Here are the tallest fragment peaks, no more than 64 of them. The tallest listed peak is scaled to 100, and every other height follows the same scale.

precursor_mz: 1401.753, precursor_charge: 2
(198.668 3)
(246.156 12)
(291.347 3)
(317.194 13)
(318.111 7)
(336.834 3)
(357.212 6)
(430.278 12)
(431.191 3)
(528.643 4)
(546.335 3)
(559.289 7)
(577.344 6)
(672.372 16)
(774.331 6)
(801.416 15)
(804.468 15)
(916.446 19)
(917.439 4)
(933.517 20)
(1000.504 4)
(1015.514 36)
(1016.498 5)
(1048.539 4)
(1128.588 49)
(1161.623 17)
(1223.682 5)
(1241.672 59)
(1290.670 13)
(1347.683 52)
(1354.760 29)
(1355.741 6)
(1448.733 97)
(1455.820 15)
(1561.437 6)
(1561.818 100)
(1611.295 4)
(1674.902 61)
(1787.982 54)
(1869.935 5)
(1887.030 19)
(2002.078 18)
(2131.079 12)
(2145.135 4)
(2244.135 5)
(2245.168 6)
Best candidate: LKDMALEDVLIITGELDENLFLAAR
Probability correct: 99%
Also possible: n/a
Modifications: none
Elemental formula: C125H208N30O40S
Calculated mass: 2801.4885 Da
Bonds covered: 19 of 24
From protein: Large ribosomal subunit protein uL4 (rplD, P60725)
Taxon: Escherichia coli
Precursor neutral mass: 2801.491 Da
Residues the ladder does not order: L1-D3, M4-A5, N19-L20, A24-R25
Matched peaks: y2 = 246.156 | y3 = 317.194 | y4 = 430.278 | y5 = 577.344 | y7 = 804.468 | y8 = 933.517 | y9 = 1048.539 | y10 = 1161.623 | y11 = 1290.670 | y12 = 1347.683 | y13 = 1448.733 | y14 = 1561.818 | y15 = 1674.902 | y16 = 1787.982 | y18 = 2002.078 | b3 = 357.212 | b5 = 559.289 | b6 = 672.372 | b7 = 801.416 | b8 = 916.446 | b9 = 1015.514 | b10 = 1128.588 | b11 = 1241.672 | b12 = 1354.760 | b13 = 1455.820 | internal-DMA = 318.111 | internal-DMAL = 431.191

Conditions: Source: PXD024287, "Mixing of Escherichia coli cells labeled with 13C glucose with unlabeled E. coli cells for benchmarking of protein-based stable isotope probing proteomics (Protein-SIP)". Material from Escherichia coli was analysed. Sample conditions: strain: K-12; material: cell pellet; medium: M9 minimal medium with glucose. Proteolysis: trypsin. The peptide ions were fragmented by HCD; the mass spectrometer was Q Exactive Plus.